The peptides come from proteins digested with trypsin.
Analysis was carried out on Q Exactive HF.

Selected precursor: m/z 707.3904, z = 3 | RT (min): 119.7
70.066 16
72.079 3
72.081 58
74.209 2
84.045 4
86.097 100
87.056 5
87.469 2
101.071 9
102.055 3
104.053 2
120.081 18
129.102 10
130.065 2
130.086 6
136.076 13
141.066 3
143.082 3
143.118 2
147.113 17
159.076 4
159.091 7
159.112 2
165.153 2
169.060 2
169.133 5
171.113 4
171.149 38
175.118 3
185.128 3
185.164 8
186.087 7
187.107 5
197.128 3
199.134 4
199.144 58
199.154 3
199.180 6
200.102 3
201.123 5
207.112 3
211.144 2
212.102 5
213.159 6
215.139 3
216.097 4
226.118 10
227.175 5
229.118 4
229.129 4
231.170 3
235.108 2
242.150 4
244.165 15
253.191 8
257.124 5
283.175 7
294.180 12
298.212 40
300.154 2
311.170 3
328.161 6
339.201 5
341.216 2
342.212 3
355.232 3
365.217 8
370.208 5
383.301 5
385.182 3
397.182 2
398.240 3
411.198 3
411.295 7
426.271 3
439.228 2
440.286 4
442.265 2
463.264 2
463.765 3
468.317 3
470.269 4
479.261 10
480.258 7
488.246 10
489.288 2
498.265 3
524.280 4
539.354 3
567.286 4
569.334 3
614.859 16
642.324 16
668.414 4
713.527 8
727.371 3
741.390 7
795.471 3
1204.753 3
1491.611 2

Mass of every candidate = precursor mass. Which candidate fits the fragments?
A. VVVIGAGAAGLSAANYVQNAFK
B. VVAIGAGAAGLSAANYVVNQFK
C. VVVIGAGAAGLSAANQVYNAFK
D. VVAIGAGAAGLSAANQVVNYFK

C fits best.

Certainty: 0.99
Annotation: imm. L/I at 86.097, b2 at 199.144, imm. V at 72.081, b3 at 298.212, a2 at 171.149, imm. F at 120.081, y1 at 147.113, y5 at 642.324, imm. Y at 136.076, y2 at 294.180, y1-H2O at 129.102, y4 at 479.261, imm. Q at 101.071, y3 at 365.217, int(VI-CO) at 185.164, y6 at 741.390, b4 at 411.295, int(AN) at 186.087, int(VI) at 213.159, y1-NH3 at 130.086, int(AAN) at 257.124, int(LS) at 201.123, a4 at 383.301, imm. N at 87.056, int(IGA) at 242.150, imm. Q-NH3 at 84.045, int(SA) at 159.076, int(IG) at 171.113, b6 at 539.354, int(SA-H2O) at 141.066, int(AGA) at 200.102, int(AANQ) at 385.182, b5 at 468.317, int(AA) at 143.082, b10 at 795.471, y14 2+ at 727.371, int(IG-CO) at 143.118, int(VIGA) at 341.216